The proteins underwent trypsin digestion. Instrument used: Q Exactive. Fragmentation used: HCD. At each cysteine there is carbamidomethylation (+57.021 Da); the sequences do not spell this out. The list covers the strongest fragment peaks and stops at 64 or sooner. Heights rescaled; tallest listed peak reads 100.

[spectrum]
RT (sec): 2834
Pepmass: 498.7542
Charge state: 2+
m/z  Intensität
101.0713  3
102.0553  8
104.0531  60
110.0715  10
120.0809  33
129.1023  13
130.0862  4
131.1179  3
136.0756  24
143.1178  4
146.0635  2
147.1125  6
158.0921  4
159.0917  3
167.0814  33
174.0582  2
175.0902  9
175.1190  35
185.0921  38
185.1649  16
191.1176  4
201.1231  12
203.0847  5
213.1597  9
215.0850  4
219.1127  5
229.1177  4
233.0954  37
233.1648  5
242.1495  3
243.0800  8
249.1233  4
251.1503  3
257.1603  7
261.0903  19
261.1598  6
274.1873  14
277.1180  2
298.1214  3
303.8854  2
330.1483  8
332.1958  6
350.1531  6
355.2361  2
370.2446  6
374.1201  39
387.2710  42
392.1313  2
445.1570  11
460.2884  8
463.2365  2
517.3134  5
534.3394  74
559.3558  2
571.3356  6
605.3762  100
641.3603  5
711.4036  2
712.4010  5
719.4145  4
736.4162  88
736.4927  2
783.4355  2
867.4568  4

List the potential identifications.
EMMAFLVR
Conf.: 0.99

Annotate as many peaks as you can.
175.1190 y1 | 274.1873 y2 | 387.2710 y3 | 534.3394 y4 | 605.3762 y5 | 736.4162 y6 | 867.4568 y7 | 261.0903 b2 | 392.1313 b3 | 158.0921 y1-NH3 | 257.1603 y2-NH3 | 370.2446 y3-NH3 | 517.3134 y4-NH3 | 243.0800 b2-H2O | 374.1201 b3-H2O | 445.1570 b4-H2O | 102.0553 a1 | 233.0954 a2 | 175.0902 int(MA-CO) | 185.1649 int(LV-CO) | 191.1176 int(AF-CO) | 203.0847 int(MA) | 213.1597 int(LV) | 219.1127 int(AF) | 233.1648 int(FL-CO) | 261.1598 int(FL) | 332.1958 int(AFL) | 350.1531 int(MAF) | 463.2365 int(MAFL) | 104.0531 M immonium | 120.0809 F immonium

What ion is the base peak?
m/z 605.3762 is due to y5, that is, the last 5 residues (AFLVR), charge 1+.

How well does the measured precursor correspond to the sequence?
Theory gives m/z 498.7539; the error is then +0.6 ppm.

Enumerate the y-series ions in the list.
y1, y2, y3, y4, y5, y6 and y7.

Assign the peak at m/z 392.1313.
The peak at m/z 392.1313 is assigned to b3, which represents the first 3 residues (EMM), charge 1+.